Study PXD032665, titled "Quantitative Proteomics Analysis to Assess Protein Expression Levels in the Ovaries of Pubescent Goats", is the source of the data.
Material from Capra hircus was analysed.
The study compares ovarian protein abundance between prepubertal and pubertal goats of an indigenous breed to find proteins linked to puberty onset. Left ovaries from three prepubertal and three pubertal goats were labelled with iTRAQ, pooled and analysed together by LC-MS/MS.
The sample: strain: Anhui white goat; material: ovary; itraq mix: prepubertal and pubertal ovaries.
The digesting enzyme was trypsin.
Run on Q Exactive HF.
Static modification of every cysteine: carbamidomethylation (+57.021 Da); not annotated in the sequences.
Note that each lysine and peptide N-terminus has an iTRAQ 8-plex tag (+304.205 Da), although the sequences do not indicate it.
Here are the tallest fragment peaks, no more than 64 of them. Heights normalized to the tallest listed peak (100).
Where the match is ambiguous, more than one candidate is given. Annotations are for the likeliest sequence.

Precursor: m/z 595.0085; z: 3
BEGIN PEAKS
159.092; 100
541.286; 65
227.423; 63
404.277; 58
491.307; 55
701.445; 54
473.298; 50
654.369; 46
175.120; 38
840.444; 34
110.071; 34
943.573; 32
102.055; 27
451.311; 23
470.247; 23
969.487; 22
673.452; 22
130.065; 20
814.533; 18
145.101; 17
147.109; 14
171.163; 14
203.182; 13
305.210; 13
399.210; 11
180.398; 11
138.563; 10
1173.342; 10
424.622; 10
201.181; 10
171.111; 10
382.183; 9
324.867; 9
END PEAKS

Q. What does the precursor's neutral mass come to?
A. 1782.004 Da = 3 × (m/z − 1.00728).

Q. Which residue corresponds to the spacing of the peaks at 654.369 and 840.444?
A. A gap of 186.075 fits tryptophan (W), residue mass 186.079.

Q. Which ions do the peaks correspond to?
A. y1+ +R 175.120, y3+ +SH 399.210, y4+ +A 470.247, y5+ +A 541.286, y6+ +L 654.369, y7+ +W 840.444, y8+ +E 969.487, b1+ +V 404.277, b2+ +S 491.307, b4+ +PL 701.445, b5+ +L 814.533, b6+ +E 943.573, y3-NH3+ 382.183, b2-H2O+ 473.298, a4+ 673.452, immonium E 102.055, immonium H 110.071, immonium W 159.092, tag ion 305.210

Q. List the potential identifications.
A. VSPLLEWLAASHR (99%)